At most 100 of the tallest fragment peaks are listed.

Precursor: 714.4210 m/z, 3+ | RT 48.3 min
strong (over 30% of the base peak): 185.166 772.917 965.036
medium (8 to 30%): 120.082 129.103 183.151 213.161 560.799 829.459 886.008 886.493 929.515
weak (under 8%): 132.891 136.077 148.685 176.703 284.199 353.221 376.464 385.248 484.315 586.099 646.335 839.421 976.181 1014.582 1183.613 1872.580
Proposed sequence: IVASLLPVLDNFERAVAASR
Estimated confidence: strong, 90%
PTMs: none | Precursor mass error: +19.0 ppm | Share of listed intensity explained: 75% | Bonds covered: 6 of 19 | Species: Acididesulfobacillus acetoxydans | Residues the ladder does not order: I1-V2, P7-D10, N11-R20
What each peak is: 120.082 [imm(F)], 185.166 [a2], 213.161 [b2], 284.199 [b3], 353.221 [b4-H2O], 385.248 [int(ASLL)], 484.315 [b5], 560.799 [y10²⁺], 772.917 [y14²⁺], 829.459 [y15²⁺], 886.008 [y16²⁺], 929.515 [y17²⁺], 965.036 [y18²⁺]

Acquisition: In terms of species, the sample is from Acididesulfobacillus acetoxydans. Conditions of this sample: strain: DSM 29876; material: cells; medium: anoxic basal medium with glycerol and yeast extract; time: mid-exponential phase; treatment: sulfate as electron acceptor (20 mM sulfate). Digest: trypsin. For these measurements the instrument was Orbitrap Exploris 480 and fragmentation was done by HCD.